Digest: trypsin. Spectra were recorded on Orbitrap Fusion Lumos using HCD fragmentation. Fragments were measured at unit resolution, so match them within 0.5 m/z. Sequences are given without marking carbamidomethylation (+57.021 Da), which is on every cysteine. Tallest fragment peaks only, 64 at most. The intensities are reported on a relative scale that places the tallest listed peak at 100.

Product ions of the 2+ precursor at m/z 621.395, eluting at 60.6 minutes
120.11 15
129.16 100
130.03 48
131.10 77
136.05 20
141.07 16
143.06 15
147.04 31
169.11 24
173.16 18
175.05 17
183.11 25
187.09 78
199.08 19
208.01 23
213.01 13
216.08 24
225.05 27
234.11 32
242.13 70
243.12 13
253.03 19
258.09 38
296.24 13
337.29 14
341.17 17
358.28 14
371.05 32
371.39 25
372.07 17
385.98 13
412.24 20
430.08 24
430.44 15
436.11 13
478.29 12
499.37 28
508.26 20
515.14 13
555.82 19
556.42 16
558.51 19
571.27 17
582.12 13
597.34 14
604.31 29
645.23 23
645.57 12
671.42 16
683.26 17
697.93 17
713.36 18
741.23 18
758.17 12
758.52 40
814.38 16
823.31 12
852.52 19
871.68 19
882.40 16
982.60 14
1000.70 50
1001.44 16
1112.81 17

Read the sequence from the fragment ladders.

Precursor m/z = 621.395, charge = 2+, neutral mass = 1240.775 Da.

y series | from C-terminus | start H2O + H+ (19.018):
y1 147.04: +128.02 = K/Q
y? 758.52: +611.48 = a gap (residues unknown)
y? 871.68: +113.16 = L/I
y? 1112.81: +241.13 = possibly K/Q + L/I (order not shown)
Remainder from the last y ion to MH+: 128.97 = E

b ions: N-terminus first, starting mass one proton (1.007):
b2 258.09: +257.08 = possibly A + W, or C(+57.02) + P, or E + K/Q, or R + T (order not shown)
b3 371.05: +112.96 = L/I
b? 741.23: +370.18 = a gap (residues unknown)
b? 982.60: +241.37 = possibly K/Q + L/I (order not shown)
Remainder from the last b ion to MH+ minus water: 241.17 = possibly K/Q + L/I (order not shown)

Between the cleavages of b 258.09 and y 1112.81, by the precursor mass: 128.11 = K/Q
Between the cleavages of b 741.23 and y 758.52, by the precursor mass: 256.96 = possibly A + W, or C(+57.02) + P, or E + K/Q, or R + T (order not shown)
Between the cleavages of b 982.60 and y 147.04, by the precursor mass: 113.15 = L/I

Partial sequence: E(K/Q)LL{256.96}{241.37}L(K/Q). Read L as L or I.

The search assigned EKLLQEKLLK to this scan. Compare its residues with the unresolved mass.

256.96 = QE (calculated 257.101)
241.37 = KL (calculated 241.179)
Whole peptide: calculated 1240.775 Da, measured 1240.775.

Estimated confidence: fairly high
Fragment annotation: 147.04 -> y1 +K, 758.52 -> y6, 871.68 -> y7 +L, 1112.81 -> y9 +KL, 258.09 -> b2 +EK, 371.05 -> b3 +L, 741.23 -> b6 +LQE, 982.60 -> b8 +KL, 129.16 -> y1-H2O, 242.13 -> y2-H2O, 852.52 -> b7-NH3